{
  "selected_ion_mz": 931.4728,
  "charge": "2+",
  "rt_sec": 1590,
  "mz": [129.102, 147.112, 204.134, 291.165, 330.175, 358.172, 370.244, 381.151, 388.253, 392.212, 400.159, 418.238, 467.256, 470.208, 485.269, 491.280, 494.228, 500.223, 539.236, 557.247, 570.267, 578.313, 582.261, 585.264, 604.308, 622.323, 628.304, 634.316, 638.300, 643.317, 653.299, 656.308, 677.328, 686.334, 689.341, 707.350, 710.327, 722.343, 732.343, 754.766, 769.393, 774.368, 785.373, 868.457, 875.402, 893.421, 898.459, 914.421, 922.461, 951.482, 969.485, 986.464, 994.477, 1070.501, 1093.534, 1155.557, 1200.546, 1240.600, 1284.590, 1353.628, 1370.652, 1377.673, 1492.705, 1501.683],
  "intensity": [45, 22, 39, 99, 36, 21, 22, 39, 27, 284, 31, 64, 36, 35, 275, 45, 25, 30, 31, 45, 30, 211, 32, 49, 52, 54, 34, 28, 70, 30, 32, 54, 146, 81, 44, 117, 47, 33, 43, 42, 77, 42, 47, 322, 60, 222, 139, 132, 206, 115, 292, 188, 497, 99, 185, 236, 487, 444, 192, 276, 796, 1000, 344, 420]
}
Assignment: KLGAN(+0.98)HFVTWESVTSGK [very high, 99%]
Modified residues: deamidation on N5; Molecular formula: C84H128N22O26; Precursor mass error: -3.2 ppm; Intensity explained: 53%; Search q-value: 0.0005; From protein: Enoyl reductase (ER) domain-containing protein (PPAR00522_LOCUS15430, A0A7S0VAU5)
Peak annotations:
mz,ion
147.11,y1 +K
204.13,y2 +G
291.17,y3 +S
392.21,y4 +T
491.28,y5 +V
578.31,y6 +S
707.35,y7 +E
893.42,y8 +W
994.48,y9 +T
1093.53,y10 +V
1240.60,y11 +F
1377.67,y12 +H
689.34,y12^2
1492.71,y13 +N(+0.98)
370.24,b4
485.27,b5 +N(+0.98)
622.32,b6 +H
769.39,b7 +F
868.46,b8 +V
686.33,b12^2
129.10,y1-18
467.26,b5-18
604.31,b6-18
677.33,b12-18^2
922.46,precursor-18^2
381.15,int GAN(+0.98)H
400.16,int N(+0.98)HF

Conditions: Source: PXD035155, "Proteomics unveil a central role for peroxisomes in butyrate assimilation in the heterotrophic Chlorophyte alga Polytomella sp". The sample was sourced from Polytomella sp. SAG 198.80. Recorded for this sample: strain: SAG 198.80; material: cells; medium: HBP medium with butyrate (1 gC/L); time: exponential growth phase. The peptides result from digestion with trypsin. The mass spectrometer used for acquisition was Q Exactive HF.